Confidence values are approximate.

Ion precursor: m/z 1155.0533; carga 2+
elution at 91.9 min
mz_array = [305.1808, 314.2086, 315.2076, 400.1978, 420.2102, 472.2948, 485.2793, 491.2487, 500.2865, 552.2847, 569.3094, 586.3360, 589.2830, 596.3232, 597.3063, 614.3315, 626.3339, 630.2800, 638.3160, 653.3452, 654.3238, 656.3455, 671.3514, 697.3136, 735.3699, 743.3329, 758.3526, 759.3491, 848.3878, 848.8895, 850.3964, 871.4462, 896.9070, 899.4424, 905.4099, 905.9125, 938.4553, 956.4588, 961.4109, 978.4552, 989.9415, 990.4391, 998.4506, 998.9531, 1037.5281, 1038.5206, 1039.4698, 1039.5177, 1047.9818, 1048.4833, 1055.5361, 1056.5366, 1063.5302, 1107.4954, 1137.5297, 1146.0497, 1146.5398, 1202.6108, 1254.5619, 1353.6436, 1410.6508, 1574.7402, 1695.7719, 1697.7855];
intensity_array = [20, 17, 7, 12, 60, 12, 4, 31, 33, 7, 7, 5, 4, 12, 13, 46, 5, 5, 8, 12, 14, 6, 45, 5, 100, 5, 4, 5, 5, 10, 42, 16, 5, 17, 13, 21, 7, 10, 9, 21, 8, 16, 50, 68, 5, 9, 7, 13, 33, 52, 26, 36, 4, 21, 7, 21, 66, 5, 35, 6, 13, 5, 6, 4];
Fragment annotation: {"y3": 305.1808, "y4": 420.2102, "y5": 491.2487, "y6": 638.3160, "y7": 735.3699, "y8": 850.3964, "y9": 978.4552, "y10": 1107.4954, "y11": 1254.5619, "y12": 1353.6436, "y13": 1410.6508, "y16": 1695.7719, "y16^2": 848.3878, "y17^2": 905.4099, "y18^2": 998.4506, "y19^2": 1047.9818, "b3": 314.2086, "b4": 500.2865, "b5": 614.3315, "b6": 671.3514, "b8": 899.4424, "b9": 956.4588, "b10": 1055.5361, "b11": 1202.6108, "b14": 1574.7402, "y13-NH3^2": 697.3136, "y17-NH3^2": 896.9070, "y18-NH3^2": 989.9415, "y19-NH3^2": 1039.4698, "b5-H2O": 596.3232, "b5-NH3": 597.3063, "b6-H2O": 653.3452, "b6-NH3": 654.3238, "b9-H2O": 938.4553, "b10-H2O": 1037.5281, "b10-NH3": 1038.5206, "a4": 472.2948, "a5": 586.3360, "a8": 871.4462, "precursor-H2O^2": 1146.0497, "precursor-NH3^2": 1146.5398, "VWN internal": 400.1978, "y16^2 iso1": 848.8895, "y17^2 iso1": 905.9125, "y18-NH3^2 iso1": 990.4391, "y18^2 iso1": 998.9531, "y19^2 iso1": 1048.4833}
Top candidate: TIVWNGPMGVFEQDPFAS[+27.9949]GTK, probability 85%
Elemental formula: C105H153N25O32S; Calculated mass: 2308.0834 Da; Error: +3.7 ppm; Matched intensity: 89%

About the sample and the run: Sampled organism(s): Adineta vaga. The sample: material: whole animal soluble protein extract. The proteins underwent trypsin digestion. The peptides were measured on timsTOF Pro.